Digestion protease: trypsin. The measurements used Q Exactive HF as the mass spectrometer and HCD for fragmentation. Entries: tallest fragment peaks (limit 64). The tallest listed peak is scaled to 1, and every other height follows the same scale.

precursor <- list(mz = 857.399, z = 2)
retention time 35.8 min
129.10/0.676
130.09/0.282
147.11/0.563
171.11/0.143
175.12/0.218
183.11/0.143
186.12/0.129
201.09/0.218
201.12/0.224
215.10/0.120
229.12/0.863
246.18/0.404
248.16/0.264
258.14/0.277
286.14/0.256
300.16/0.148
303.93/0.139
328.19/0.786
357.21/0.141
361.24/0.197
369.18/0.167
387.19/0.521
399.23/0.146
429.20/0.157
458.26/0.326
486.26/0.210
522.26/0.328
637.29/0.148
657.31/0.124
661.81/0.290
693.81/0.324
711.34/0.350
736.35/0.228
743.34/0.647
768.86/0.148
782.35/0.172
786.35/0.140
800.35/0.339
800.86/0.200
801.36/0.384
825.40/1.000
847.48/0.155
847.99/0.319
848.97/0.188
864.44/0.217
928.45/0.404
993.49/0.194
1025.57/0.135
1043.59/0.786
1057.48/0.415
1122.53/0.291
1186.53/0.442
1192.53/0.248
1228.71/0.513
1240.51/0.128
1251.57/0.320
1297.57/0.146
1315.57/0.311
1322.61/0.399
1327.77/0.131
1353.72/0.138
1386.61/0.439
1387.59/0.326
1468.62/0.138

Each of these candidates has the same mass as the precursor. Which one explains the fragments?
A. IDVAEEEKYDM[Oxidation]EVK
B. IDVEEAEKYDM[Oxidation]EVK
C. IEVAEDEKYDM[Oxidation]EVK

Candidate A: IDVAEEEKYDM[Oxidation]EVK. Count of matched b and y ions: 20 for A, 17 for B and 12 for C.

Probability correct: 0.99
Peak labels:
y1-H2O 129.10
y1-NH3 130.09
y1 147.11
VA internal 171.11
AE internal 201.09
a2 201.12
DV internal 215.10
b2 229.12
y2 246.18
EK internal 258.14
DVA internal 286.14
VAE internal 300.16
b3 328.19
y3-H2O 357.21
EEK-H2O internal 369.18
EEK internal 387.19
b4 399.23
VAEE internal 429.20
y4-CH4SO 458.26
y4 522.26
y5 637.29
b6 657.31
y11-CH4SO²⁺ 661.81
y11²⁺ 693.81
y12-CH4SO²⁺ 711.34
y6-CH4SO 736.35
y12²⁺ 743.34
y13-CH4SO²⁺ 768.86
b7 786.35
y6 800.35
y13²⁺ 800.86
y13²⁺ iso1 801.36
parent-CH4SO²⁺ 825.40
y7-CH4SO 864.44
y7 928.45
y8-CH4SO 993.49
y8 1057.48
y9-CH4SO 1122.53
y9 1186.53
b10 1192.53
y10-CH4SO 1251.57
y10-H2O 1297.57
y10 1315.57
y11-CH4SO 1322.61
y11 1386.61
b12 1468.62